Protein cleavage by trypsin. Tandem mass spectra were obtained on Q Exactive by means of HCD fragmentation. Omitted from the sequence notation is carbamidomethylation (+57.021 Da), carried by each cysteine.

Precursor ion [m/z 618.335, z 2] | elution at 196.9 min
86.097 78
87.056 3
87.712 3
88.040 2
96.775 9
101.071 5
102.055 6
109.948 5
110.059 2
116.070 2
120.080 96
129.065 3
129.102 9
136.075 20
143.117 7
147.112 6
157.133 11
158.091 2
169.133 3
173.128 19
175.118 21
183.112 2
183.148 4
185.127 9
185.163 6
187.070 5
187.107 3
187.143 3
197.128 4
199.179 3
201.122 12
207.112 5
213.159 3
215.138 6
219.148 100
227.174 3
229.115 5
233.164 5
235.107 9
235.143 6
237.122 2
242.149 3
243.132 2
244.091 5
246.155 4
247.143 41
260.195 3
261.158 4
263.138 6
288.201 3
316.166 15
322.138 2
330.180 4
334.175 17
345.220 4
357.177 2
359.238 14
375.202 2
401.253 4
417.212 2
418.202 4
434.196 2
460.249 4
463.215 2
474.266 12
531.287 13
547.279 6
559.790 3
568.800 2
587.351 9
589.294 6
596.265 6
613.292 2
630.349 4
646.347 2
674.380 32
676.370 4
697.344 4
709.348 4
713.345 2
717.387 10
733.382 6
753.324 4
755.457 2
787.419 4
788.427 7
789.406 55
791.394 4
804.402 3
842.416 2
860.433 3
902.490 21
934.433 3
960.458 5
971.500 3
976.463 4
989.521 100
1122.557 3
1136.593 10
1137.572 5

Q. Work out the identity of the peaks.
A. y1 at 175.118 | y2 at 246.155 | y3 at 359.238 | y4 at 474.266 | y5 at 587.351 | y6 at 674.380 | y7 at 789.406 | y8 at 902.490 | y9 at 989.521 | y10 at 1136.593 | y10(2+) at 568.800 | b2 at 247.143 | b3 at 334.175 | y1-17 at 158.091 | y10-18(2+) at 559.790 | b3-18 at 316.166 | a2 at 219.148 | internal LA-28 at 157.133 | internal SL-28 at 173.128 | internal SL-18 at 183.112 | internal LA at 185.127 | internal SL at 201.122 | internal FS-28 at 207.112 | internal FS at 235.107 | internal FSLD at 463.215 | L/I immonium at 86.097 | D immonium at 88.040 | F immonium at 120.080

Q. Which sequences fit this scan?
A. VFSLDSLDLAR
Confidence in the match: 0.99
Alternative assignments: n/a

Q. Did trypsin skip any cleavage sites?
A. No.

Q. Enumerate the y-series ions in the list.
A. y1, y2, y3, y4, y5, y6, y7, y8, y9 and y10.

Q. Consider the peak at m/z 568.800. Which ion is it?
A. The ion y10(2+) gives the peak at m/z 568.800; it corresponds to the last 10 residues (FSLDSLDLAR), charge 2+.

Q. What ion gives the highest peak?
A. m/z 219.148 represents a2, namely the first 2 residues (VF), charge 1+, minus CO.